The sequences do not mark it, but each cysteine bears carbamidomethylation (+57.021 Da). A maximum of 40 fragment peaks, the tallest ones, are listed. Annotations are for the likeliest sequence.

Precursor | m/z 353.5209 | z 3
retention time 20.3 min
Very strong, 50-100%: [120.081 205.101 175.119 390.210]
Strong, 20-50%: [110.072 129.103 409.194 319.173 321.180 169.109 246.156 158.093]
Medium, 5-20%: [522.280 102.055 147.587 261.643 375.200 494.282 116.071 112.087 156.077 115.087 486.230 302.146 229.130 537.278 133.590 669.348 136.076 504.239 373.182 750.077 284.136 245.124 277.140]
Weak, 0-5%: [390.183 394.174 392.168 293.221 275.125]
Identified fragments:
ion	m/z
y1 +R	175.119
y3 +GS	319.173
y4 +A	390.210
y5 +F	537.278
b2^2 +HR	147.587
b3 +D	409.194
b3^2	205.101
b4 +L	522.280
b4^2	261.643
b5 +F	669.348
y1-NH3	158.093
y2-NH3	245.124
y3-NH3	302.146
y4-NH3	373.182
b2-NH3	277.140
b3-NH3	392.168
a4	494.282
immonium H	110.072
immonium R-NH3	112.087
immonium F	120.081
Proposed peptides:
1. HRDLFAGSR - 0.99
Elemental formula: C45H71N17O13
Monoisotopic mass: 1057.5417 Da
Bond coverage: 6 of 8
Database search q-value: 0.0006
Order not fixed by the main ion series: H1-R2, G7-S8

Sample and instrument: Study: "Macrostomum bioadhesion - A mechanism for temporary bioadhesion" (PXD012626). The sample was obtained from Macrostomum lignano. Footprint, tail tissue or PNA pull-down proteins reduced (DTT), alkylated (iodoacetamide), digested with trypsin, chymotrypsin, V8, LysC or LysN, ZipTip C18 cleanup; nano-HPLC C18 column coupled to Q Exactive. The sample: strain: DV1. Digestion of the proteins employed trypsin. Spectra were acquired by HCD fragmentation; the instrument was Q Exactive.